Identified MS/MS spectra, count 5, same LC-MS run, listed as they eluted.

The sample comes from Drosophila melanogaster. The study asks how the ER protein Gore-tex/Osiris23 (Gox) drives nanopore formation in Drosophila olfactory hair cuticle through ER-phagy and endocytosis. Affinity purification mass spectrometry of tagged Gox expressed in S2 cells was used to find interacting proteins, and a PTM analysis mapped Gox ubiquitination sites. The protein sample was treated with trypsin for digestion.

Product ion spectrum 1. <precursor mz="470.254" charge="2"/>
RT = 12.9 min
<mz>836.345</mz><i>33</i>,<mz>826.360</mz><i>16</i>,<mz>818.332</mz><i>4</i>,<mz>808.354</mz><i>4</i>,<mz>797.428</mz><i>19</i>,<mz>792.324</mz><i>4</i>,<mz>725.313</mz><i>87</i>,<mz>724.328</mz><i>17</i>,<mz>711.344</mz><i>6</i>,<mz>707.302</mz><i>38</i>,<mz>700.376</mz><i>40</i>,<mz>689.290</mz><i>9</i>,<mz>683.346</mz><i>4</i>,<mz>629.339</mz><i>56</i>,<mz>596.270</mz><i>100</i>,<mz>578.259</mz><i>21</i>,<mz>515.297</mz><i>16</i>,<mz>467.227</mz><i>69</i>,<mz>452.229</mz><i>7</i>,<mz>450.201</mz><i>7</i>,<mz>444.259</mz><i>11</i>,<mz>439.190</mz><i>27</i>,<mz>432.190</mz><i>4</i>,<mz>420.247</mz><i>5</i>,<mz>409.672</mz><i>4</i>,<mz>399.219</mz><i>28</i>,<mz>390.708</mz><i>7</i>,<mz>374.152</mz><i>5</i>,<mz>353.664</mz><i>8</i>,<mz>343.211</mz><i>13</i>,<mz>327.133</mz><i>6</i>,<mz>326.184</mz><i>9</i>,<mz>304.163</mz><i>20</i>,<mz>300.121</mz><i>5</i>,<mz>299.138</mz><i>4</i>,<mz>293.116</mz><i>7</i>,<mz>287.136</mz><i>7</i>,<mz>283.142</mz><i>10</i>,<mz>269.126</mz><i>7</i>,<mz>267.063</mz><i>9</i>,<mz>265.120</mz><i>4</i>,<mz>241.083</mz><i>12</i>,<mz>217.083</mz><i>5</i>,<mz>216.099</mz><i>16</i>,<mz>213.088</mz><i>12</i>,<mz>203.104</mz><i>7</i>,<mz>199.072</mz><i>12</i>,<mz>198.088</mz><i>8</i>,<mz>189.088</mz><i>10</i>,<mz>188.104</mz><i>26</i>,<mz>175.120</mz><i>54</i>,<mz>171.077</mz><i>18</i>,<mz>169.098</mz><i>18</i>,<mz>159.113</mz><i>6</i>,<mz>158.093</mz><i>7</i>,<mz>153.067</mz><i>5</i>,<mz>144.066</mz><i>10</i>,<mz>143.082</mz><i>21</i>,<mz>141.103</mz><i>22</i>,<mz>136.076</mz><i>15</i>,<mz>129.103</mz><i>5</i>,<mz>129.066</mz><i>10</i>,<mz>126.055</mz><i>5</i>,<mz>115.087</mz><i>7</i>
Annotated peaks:
y(1)+ 175.120
y(3)+ 343.211
y(4)+ 444.259
y(5)+ 515.297
y(6)+ 629.339
y(7)+ 700.376
y(8)+ 797.428
y(8)++ 399.219
b(2)+ 143.082
y(1)-NH3+ 158.093
y(3)-NH3+ 326.184
y(7)-NH3+ 683.346
y(8)-NH3++ 390.708
a(2)+ 115.087
internal NAT-H2O 269.126
internal PAN 283.142
internal NAT 287.136
Best candidate: AAPANATPAR
Estimated confidence: 99%
Could also be: none in contention

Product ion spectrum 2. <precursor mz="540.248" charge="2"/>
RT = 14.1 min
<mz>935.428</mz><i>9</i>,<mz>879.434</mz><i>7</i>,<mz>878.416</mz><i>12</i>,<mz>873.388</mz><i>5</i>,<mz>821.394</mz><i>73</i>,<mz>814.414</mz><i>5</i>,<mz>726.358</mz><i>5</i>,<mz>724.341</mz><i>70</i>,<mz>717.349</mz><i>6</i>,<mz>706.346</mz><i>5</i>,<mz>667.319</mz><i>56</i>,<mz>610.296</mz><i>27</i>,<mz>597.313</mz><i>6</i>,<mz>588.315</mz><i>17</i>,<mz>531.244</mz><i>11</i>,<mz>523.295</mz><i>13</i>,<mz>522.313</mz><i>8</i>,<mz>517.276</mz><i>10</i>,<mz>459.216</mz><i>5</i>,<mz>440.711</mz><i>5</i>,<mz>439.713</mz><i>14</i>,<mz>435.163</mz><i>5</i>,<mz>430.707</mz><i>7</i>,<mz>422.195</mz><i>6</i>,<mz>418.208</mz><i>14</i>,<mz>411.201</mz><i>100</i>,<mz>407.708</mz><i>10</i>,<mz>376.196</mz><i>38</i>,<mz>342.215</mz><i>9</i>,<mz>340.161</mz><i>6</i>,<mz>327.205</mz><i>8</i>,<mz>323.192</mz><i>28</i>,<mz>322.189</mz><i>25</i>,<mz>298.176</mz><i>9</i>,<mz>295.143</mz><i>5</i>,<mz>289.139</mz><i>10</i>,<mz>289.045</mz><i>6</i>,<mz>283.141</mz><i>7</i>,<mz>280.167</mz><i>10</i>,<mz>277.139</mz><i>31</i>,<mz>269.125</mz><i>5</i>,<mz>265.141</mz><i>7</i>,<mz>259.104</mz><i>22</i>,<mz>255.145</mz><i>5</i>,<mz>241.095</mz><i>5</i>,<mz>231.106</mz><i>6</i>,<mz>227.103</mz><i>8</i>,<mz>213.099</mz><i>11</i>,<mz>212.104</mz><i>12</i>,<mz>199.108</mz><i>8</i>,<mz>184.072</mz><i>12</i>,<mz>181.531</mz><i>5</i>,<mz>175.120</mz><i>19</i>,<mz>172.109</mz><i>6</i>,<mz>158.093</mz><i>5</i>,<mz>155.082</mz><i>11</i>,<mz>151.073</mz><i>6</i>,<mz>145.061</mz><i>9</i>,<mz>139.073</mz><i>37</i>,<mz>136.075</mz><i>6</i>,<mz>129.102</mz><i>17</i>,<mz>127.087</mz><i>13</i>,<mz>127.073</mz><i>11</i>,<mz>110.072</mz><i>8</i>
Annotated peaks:
y(1)+ 175.120
y(4)+ 376.196
y(6)+ 610.296
y(7)+ 667.319
y(8)+ 724.341
y(9)+ 821.394
y(9)++ 411.201
y(10)+ 878.416
y(10)++ 439.713
b(2)+ 145.061
b(4)+ 259.104
y(1)-NH3+ 158.093
y(10)-H2O++ 430.707
y(11)-H2O++ 459.216
b(3)-H2O+ 184.072
b(4)-H2O+ 241.095
p-H2O++ 531.244
internal GP-CO 127.087
internal GP 155.082
internal GGP 212.104
internal GGPG 269.125
internal PGGA 283.141
imm. Y 136.075
Best candidate: GSGGPGGAYGSGR
Estimated confidence: 99%
Could also be: none in contention

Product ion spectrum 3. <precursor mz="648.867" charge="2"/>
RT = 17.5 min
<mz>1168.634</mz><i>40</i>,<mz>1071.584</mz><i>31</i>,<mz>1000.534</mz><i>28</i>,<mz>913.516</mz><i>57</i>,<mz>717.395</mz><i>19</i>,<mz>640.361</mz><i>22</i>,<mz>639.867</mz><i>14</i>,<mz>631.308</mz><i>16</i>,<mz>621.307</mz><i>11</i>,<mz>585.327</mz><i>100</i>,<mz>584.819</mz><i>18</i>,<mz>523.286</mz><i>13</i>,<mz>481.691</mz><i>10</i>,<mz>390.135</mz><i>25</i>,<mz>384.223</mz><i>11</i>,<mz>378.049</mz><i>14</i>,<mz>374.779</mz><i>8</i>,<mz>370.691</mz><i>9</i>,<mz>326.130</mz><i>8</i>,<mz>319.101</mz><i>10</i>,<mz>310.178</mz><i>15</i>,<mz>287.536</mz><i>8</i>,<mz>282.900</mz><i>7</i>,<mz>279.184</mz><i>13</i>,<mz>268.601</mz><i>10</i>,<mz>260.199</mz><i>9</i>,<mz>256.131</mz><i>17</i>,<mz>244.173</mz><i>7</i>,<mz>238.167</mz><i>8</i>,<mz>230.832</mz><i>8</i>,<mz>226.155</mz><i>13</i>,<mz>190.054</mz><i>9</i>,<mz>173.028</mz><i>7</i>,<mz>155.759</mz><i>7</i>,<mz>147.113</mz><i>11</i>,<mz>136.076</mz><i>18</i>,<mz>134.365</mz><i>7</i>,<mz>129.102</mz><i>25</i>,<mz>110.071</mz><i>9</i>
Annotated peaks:
y(7)+ 717.395
y(9)+ 913.516
y(10)+ 1000.534
y(11)+ 1071.584
y(12)+ 1168.634
y(12)++ 584.819
b(2)+ 226.155
b(4)+ 384.223
b(3)-H2O+ 279.184
p-H2O++ 639.867
p-NH3++ 640.361
internal PAS 256.131
internal PASPVA 523.286
Best candidate: KPASPVAATTPTR
Estimated confidence: 90%
Could also be: none in contention

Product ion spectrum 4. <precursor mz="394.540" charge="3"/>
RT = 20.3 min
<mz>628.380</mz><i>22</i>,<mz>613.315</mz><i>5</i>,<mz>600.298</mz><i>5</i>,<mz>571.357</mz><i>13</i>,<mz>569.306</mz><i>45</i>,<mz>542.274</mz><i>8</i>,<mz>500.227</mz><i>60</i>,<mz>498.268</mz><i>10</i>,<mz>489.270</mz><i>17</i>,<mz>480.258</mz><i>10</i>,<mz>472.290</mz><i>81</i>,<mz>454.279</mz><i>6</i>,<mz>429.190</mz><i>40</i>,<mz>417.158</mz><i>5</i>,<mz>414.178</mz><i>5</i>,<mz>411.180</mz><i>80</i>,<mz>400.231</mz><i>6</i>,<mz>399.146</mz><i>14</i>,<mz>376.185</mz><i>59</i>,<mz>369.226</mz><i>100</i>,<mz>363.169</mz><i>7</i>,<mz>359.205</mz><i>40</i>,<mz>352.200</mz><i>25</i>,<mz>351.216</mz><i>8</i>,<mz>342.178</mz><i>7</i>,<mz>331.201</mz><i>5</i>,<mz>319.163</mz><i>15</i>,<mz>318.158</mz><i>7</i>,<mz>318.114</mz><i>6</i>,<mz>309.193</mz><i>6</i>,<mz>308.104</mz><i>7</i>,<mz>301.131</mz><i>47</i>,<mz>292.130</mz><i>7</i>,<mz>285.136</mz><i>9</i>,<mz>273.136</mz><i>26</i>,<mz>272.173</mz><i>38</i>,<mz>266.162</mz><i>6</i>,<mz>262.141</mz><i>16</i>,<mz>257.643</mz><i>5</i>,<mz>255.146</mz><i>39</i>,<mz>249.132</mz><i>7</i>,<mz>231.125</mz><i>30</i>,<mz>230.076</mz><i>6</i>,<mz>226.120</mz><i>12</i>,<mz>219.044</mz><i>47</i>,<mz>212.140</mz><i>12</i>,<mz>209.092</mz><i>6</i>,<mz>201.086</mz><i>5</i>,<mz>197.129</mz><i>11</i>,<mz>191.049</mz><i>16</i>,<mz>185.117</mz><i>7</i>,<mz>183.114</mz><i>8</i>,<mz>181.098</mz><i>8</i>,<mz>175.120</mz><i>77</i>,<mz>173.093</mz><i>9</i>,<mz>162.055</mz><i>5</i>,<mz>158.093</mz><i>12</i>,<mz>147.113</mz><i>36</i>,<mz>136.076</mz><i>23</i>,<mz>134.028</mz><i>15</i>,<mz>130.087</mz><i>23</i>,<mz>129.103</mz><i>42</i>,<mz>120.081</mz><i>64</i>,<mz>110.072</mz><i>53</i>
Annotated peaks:
y(1)+ 175.120
y(2)+ 272.173
y(3)+ 369.226
y(3)++ 185.117
y(4)+ 498.268
y(5)+ 569.306
b(2)+ 301.131
b(3)+ 429.190
b(4)+ 500.227
b(5)+ 613.315
y(1)-NH3+ 158.093
y(2)-NH3+ 255.146
y(3)-H2O+ 351.216
y(3)-NH3+ 352.200
y(4)-H2O+ 480.258
b(3)-H2O+ 411.180
a(2)+ 273.136
internal AE-CO 173.093
internal AE 201.086
internal YQ 292.130
internal YQA 363.169
imm. H 110.072
imm. Y 136.076
Best candidate: HYQAIAEPPR
Estimated confidence: 99%
Could also be: none in contention

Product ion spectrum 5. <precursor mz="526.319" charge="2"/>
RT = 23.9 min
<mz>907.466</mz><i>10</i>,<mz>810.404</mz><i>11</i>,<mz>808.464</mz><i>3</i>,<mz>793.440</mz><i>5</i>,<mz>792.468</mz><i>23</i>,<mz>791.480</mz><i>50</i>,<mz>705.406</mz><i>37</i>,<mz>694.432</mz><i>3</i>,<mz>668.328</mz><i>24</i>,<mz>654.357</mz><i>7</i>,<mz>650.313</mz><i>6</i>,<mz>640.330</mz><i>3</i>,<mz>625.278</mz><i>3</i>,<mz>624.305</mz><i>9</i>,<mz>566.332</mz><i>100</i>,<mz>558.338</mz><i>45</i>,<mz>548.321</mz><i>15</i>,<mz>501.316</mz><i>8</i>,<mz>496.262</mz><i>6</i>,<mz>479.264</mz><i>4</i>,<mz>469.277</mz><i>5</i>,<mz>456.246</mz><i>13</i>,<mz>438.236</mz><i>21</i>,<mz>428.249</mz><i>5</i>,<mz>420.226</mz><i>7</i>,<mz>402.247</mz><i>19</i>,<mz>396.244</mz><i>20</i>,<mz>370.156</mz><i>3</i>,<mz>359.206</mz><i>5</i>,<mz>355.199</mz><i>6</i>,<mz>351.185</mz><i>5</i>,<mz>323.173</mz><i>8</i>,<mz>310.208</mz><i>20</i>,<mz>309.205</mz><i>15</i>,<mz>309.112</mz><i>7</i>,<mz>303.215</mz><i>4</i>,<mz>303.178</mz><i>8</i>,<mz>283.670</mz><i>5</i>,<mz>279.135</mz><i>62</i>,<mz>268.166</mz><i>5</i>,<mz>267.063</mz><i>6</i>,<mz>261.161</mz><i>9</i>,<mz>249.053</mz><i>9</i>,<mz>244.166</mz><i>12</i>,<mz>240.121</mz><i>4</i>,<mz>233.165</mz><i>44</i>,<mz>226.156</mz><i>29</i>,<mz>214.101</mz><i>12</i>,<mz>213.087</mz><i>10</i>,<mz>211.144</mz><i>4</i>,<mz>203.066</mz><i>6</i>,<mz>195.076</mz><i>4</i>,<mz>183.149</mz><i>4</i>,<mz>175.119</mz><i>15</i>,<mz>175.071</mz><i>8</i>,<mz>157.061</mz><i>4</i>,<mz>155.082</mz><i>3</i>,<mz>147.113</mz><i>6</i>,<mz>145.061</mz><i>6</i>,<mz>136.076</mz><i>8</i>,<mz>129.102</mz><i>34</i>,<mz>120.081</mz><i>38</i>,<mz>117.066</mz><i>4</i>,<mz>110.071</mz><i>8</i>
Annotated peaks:
y(1)+ 147.113
y(2)+ 244.166
y(4)+ 469.277
y(5)+ 566.332
y(5)++ 283.670
y(6)+ 694.432
y(7)+ 791.480
y(7)++ 396.244
b(2)+ 261.161
y(1)-H2O+ 129.102
y(2)-H2O+ 226.156
y(3)-NH3+ 355.199
a(2)+ 233.165
internal PPQ 323.173
internal PPQP 420.226
internal PKPPQ 548.321
imm. F 120.081
Best candidate: FLPKPPQPK
Estimated confidence: 99%
Could also be: none in contention